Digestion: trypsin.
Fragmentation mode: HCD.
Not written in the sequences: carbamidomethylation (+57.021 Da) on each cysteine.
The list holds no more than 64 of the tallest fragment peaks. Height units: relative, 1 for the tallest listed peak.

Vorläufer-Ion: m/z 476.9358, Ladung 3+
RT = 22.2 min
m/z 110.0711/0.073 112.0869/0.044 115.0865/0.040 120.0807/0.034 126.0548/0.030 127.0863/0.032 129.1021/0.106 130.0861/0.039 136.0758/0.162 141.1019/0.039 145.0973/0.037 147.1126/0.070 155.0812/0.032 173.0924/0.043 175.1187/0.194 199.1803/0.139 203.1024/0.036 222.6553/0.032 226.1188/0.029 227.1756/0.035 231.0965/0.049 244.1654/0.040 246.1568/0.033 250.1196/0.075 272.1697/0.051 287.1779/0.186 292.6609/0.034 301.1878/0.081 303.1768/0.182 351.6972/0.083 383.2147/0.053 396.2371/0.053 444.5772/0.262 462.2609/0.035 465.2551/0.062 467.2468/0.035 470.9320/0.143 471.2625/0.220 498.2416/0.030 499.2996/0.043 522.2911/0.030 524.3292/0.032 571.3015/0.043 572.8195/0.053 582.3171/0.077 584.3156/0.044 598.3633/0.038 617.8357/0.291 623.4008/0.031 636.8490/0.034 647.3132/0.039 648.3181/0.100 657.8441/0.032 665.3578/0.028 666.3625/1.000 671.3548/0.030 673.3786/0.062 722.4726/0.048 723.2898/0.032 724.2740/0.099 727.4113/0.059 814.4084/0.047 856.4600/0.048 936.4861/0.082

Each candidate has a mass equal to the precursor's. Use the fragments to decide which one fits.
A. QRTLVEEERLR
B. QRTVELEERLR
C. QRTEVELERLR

Answer: A

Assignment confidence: 99%
Assignments:
175.1187  y1
222.6553  y3 2+
287.1779  y4 2+
351.6972  y5 2+
522.2911  y8 2+
572.8195  y9 2+
499.2996  b4
598.3633  b5
727.4113  b6
856.4600  b7
571.3015  b9 2+
814.4084  y6-NH3
470.9320  parent-H2O 3+
471.2625  parent-NH3 3+
112.0869  immonium R-NH3